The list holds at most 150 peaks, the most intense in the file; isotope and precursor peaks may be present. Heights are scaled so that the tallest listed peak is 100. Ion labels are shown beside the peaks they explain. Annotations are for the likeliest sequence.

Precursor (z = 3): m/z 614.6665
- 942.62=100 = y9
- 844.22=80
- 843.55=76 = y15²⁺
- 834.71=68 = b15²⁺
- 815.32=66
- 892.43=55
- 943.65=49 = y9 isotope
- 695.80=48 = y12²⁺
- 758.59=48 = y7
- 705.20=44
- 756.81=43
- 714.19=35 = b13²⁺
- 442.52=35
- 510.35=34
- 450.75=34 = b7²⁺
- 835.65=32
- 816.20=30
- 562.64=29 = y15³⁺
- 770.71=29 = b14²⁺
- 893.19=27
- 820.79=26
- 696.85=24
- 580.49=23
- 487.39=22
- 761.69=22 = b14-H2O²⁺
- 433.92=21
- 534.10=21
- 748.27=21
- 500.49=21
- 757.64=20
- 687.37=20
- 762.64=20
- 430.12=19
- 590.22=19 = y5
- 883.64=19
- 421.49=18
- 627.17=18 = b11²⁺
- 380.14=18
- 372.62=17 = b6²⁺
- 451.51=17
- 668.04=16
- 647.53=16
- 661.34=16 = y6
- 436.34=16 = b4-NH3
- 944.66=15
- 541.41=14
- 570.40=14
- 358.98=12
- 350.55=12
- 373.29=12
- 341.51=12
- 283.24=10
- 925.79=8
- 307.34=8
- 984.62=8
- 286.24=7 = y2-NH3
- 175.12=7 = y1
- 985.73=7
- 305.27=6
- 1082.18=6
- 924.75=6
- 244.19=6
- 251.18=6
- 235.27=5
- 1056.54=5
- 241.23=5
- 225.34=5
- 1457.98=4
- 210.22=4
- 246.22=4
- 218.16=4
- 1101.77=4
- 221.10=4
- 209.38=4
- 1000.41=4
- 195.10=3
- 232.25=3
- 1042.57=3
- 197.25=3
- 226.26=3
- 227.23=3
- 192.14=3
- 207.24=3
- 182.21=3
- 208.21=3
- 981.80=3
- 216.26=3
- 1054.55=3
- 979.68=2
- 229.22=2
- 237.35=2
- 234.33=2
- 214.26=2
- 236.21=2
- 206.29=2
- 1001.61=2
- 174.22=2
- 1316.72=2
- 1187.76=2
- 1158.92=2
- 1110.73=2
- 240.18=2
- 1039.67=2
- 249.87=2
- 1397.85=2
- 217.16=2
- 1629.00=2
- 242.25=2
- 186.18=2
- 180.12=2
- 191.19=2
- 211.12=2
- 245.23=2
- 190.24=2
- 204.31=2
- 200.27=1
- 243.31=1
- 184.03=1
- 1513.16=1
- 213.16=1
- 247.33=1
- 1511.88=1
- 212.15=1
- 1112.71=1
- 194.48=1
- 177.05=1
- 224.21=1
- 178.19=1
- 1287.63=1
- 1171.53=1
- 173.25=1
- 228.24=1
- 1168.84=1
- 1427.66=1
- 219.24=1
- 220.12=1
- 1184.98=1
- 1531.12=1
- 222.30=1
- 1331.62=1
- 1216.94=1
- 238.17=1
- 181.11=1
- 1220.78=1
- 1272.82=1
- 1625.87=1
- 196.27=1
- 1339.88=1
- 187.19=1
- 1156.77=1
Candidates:
1) RPAQPH[+57.0215]RPSPASSLQR - 55%
2) [+57.0215]-RPAQPHRPSPASSLQR - 5%
3) anything else - 40%

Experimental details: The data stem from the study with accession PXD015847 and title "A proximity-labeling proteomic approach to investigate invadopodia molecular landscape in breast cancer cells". The biological source of the sample is Homo sapiens. BioID proximity biotinylation was used to map the in-cell neighbours of the invadopodia protein Tks5 in MDA-MB-231 breast cancer cells seeded on gelatin. Biotinylated proteins captured from cells expressing full-length Tks5-BirA*, PX-domain-deleted Tks5-BirA* (short form, not localized to invadopodia) or BirA* alone were compared by label-free quantification, with biological duplicates each injected three times. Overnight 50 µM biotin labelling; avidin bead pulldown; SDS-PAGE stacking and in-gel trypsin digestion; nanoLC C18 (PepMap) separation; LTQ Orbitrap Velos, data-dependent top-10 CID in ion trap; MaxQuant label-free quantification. Sample details: strain: MDA-MB-231; material: cells; extract: avidin pulldown of biotinylated proteins. The digesting enzyme was trypsin. Acquired on LTQ Orbitrap Velos. Fragments were measured at unit resolution, so match them within 0.5 m/z.